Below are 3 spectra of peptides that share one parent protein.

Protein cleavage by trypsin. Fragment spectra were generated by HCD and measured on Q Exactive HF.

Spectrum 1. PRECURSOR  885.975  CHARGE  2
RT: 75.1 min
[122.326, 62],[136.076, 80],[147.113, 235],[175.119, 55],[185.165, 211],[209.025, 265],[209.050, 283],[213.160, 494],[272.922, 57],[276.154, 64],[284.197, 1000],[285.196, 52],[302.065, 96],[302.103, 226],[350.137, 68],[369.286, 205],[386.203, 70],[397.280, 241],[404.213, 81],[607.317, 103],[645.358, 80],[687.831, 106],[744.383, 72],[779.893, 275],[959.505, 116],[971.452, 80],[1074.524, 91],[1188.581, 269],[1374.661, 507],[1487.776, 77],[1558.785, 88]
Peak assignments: 147.113 (y(1)), 185.165 (a(2)), 213.160 (b(2)), 276.154 (y(2)), 284.197 (b(3)), 369.286 (a(4)), 386.203 (y(3)-H2O), 397.280 (b(4)), 404.213 (y(3)), 645.358 (y(5)), 687.831 (y(11)^2), 744.383 (y(12)^2), 779.893 (y(13)^2), 959.505 (y(8)), 1074.524 (y(9)), 1188.581 (y(10)), 1374.661 (y(11)), 1558.785 (y(13))
Sequence: VIAIWNDAKDQIQEK
Confidence: almost certain

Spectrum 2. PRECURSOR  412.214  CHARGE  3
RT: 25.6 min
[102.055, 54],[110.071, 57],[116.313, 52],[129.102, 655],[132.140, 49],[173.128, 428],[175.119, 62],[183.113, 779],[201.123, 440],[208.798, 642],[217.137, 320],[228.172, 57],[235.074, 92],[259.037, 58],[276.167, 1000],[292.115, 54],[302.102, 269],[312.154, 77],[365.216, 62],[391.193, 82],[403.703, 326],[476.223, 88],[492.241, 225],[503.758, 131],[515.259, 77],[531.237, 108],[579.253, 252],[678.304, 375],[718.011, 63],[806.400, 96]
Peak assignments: 102.055 (a(1)), 175.119 (y(1)), 201.123 (a(2)), 228.172 (int(VK)), 276.167 (y(2)), 312.154 (b(3)-H2O), 391.193 (y(3)), 403.703 (y(7)^2), 492.241 (y(4)), 503.758 (y(9)^2), 678.304 (y(6)), 806.400 (y(7))
Sequence: EVTVKGETDTR
Confidence: almost certain

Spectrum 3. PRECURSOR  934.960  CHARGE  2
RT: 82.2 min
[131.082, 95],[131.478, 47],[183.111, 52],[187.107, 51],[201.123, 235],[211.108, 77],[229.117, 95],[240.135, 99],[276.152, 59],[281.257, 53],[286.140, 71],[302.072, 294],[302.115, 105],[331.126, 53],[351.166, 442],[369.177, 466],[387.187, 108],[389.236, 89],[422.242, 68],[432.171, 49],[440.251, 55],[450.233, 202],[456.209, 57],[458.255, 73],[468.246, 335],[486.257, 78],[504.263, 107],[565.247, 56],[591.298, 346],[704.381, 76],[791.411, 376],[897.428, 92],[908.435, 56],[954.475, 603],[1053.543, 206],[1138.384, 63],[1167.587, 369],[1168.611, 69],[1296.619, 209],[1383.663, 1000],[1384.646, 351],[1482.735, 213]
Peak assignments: 187.107 (int(VS)), 201.123 (a(2)), 211.108 (b(2)-H2O), 229.117 (b(2)), 276.152 (y(2)), 286.140 (b(3)), 331.126 (int(SEN)), 369.177 (b(4)-H2O), 387.187 (b(4)), 389.236 (y(3)), 468.246 (b(5)-H2O), 486.257 (b(5)), 504.263 (y(4)), 591.298 (y(5)), 704.381 (y(6)), 791.411 (y(7)), 897.428 (b(9)-H2O), 954.475 (y(8)), 1053.543 (y(9)), 1167.587 (y(10)), 1296.619 (y(11)), 1383.663 (y(12)), 1482.735 (y(13))
Sequence: EVGTVSENVYSISDLEK
Confidence: almost certain

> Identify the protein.
DNA-directed RNA polymerase subunit beta' (rpoC, A0A3Q8CS41, Liquorilactobacillus hordei).

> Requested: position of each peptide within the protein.
VIAIWNDAKDQIQEK (703-717), EVTVKGETDTR (993-1003), EVGTVSENVYSISDLEK (1190-1206).

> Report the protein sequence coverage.
Covered residues: 43/1222 (4%).